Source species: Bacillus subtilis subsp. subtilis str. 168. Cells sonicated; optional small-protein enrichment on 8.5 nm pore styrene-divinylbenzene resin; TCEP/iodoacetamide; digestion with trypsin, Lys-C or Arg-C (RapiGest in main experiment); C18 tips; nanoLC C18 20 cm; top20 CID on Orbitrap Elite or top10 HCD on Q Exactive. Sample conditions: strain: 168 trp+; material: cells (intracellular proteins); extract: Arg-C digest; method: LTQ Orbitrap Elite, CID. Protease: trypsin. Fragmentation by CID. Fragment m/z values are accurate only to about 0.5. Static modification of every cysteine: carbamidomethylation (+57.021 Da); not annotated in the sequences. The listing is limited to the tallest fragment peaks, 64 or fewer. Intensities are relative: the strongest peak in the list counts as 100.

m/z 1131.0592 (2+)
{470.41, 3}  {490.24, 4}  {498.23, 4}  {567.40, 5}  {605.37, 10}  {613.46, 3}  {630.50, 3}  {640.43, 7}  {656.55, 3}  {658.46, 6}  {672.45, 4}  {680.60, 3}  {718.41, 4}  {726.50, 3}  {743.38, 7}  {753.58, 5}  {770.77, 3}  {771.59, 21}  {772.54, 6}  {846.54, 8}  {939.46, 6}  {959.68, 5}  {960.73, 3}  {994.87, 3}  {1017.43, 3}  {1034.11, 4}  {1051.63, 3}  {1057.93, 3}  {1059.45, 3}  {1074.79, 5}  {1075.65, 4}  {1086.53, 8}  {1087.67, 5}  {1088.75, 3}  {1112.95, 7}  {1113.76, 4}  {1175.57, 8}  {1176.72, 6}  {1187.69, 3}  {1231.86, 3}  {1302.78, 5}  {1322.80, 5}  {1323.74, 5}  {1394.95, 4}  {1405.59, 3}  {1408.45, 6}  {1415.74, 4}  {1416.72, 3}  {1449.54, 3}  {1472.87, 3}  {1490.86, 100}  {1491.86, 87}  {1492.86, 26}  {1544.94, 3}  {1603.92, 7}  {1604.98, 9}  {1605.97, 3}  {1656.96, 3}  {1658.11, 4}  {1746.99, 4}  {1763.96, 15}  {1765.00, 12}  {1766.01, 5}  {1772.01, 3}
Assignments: {"490.24": "y4+", "605.37": "y5+ +D", "718.41": "y6+ +I", "846.54": "y7+ +Q", "959.68": "y8+ +I", "1175.57": "y10+ +TD", "1322.80": "y11+ +F", "1490.86": "y13+ +PA", "1603.92": "y14+ +I", "1763.96": "y15+ +C", "658.46": "b6+", "771.59": "b7+ +I", "1187.69": "b11+", "1302.78": "b12+ +D", "1415.74": "b13+ +I", "1656.96": "b15+ +QI", "1772.01": "b16+ +D", "1472.87": "y13-H2O+", "1746.99": "y15-NH3+", "640.43": "b6-H2O+", "753.58": "b7-H2O+", "470.41": "a5+", "630.50": "a6+", "772.54": "b7+ isotope", "960.73": "y8+ isotope", "1176.72": "y10+ isotope", "1323.74": "y11+ isotope", "1416.72": "b13+ isotope", "1491.86": "y13+ isotope", "1604.98": "y14+ isotope", "1658.11": "b15+ isotope", "1765.00": "y15+ isotope"}
Leading candidate: GVDLICIPAFTDIQIDGEER
ID confidence: 99%
Elemental formula: C98H157N25O34S
Share of listed intensity explained: 71%
Bond coverage: 11 of 19
Measured neutral mass: 2260.104 Da
Peptide ends: one end was not made by the enzyme